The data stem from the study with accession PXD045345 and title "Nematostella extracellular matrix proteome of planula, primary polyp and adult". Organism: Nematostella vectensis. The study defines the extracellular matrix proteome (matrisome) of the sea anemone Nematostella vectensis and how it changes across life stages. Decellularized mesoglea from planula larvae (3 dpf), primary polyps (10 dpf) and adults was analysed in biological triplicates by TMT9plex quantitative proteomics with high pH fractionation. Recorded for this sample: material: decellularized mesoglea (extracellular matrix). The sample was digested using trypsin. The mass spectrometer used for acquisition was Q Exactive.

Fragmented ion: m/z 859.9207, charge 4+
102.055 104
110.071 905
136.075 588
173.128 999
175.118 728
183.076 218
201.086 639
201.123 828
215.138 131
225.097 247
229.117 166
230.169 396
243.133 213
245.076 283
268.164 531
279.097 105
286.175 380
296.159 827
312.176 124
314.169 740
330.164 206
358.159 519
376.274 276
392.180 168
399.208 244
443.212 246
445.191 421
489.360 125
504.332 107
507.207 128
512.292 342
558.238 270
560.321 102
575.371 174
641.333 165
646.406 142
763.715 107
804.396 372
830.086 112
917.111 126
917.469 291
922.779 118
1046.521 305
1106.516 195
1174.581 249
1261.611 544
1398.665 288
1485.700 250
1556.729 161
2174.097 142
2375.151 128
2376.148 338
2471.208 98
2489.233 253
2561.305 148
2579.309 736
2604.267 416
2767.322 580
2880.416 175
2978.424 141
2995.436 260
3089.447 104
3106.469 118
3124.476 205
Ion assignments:
ion	m/z
int. SL-CO	173.128
H immonium	110.071
int. SL	201.123
b3-H2O	296.159
b3	314.169
y1	175.118
b2	201.086
Y immonium	136.075
y10	1261.611
int. LED	358.159
int. SLED	445.191
cleaved tag	230.169
a3	286.175
y6	804.396
y4	512.292
y18 iso1	2376.148
y8	1046.521
y11	1398.665
int. ED	245.076
b5	558.238
y12	1485.700
y9	1174.581
int. SH	225.097
b4	443.212
y3	399.208
b2-H2O	183.076
int. LE	243.133
int. SLE	330.164
int. DLY	392.180
int. DL	229.117
y5	641.333
y13	1556.729
int. LE-CO	215.138
y18	2375.151
int. DLYD	507.207
y2	312.176
y24-NH3	3106.469
y21+++	922.779
y19+++	830.086
int. YD	279.097
E immonium	102.055
int. SDK[TMT6plex]	560.321
y19-NH3	2471.208
Candidate sequences:
#1 [Acetyl]-ASLEDLYDISDK[TMT6plex]C[Carbamidomethyl]VASHSQELYELSHR (near certain, 99%)
Modified residues: acetylation on the N-terminus, a TMT 6/10/11-plex tag on K12 and carbamidomethylation on C13
Elemental formula: C145[13C]4H231N38[15N]O52S
Theoretical neutral mass: 3435.6456 Da
Precursor mass error: +2.4 ppm
Intensity explained: 73%
Cleavages seen: 19 of 26
Protein's organism: Nematostella vectensis
Observed mass: 3435.654 Da
Residues whose order the peaks leave open: A1-S2, Y7-D8, S10-V14, E20-L21